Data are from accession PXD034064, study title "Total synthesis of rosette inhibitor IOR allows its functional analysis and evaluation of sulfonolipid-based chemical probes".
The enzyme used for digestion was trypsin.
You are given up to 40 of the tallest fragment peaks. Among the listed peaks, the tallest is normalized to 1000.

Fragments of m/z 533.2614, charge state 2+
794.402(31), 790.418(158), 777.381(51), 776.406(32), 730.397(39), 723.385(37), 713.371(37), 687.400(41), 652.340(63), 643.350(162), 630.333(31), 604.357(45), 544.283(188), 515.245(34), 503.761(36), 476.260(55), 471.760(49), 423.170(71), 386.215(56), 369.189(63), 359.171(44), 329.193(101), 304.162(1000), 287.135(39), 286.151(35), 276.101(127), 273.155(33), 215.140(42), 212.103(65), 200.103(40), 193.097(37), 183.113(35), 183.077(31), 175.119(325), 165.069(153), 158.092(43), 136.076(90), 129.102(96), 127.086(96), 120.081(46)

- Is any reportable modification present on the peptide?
  Yes: oxidation on M1.

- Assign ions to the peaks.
  y1+ at 175.119, y3+ at 386.215, y5+ at 544.283, y6+ at 643.350, y7+ at 790.418, b2+ at 276.101, b3+ at 423.170, y1-NH3+ at 158.092, y3-NH3+ at 369.189, b2-CH4SO+ at 212.103, b3-CH4SO+ at 359.171, imm. F at 120.081

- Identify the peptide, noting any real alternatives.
  M(+15.99)QFVGTPNR
Confidence in the match: very strong

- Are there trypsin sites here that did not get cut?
  The peptide contains none.

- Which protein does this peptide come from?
  Uncharacterized protein (PTSG_00811, F2TXJ6, Salpingoeca rosetta), residues 676 to 684.

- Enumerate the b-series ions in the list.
  b2 and b3.